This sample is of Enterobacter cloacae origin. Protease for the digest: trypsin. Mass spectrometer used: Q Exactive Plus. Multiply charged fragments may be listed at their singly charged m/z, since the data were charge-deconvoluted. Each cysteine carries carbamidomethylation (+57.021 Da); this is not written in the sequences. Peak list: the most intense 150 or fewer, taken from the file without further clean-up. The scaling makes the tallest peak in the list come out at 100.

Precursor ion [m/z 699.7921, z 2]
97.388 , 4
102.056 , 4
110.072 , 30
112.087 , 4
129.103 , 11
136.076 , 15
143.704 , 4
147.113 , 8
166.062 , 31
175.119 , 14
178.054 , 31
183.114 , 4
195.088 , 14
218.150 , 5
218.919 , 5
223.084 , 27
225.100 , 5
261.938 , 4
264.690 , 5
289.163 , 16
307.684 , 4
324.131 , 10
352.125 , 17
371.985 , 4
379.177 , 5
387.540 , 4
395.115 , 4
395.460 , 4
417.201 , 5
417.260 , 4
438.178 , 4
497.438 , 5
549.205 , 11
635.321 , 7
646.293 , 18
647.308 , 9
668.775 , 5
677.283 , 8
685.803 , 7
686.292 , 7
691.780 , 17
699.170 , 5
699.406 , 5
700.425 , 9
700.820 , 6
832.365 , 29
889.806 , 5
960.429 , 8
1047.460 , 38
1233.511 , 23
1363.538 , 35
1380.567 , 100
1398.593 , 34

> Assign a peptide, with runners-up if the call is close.
#1 [+27.9949]-HGESQWNNENR - fairly high

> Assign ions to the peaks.
1047.46 -> y8, 166.06 -> b1, 110.07 -> imm(H), 832.37 -> y6, 223.08 -> b2, 1233.51 -> y10, 646.29 -> y5, 352.13 -> b3, 289.16 -> y2, 175.12 -> y1, 195.09 -> a2, 549.21 -> b5-H2O, 324.13 -> a3, 960.43 -> y7, 102.06 -> imm(E), 112.09 -> imm(R-NH3)

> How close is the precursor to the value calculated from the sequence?
The expected m/z is 699.7927, making the error -0.9 ppm.

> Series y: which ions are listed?
y1, y2, y5, y6, y7, y8 and y10.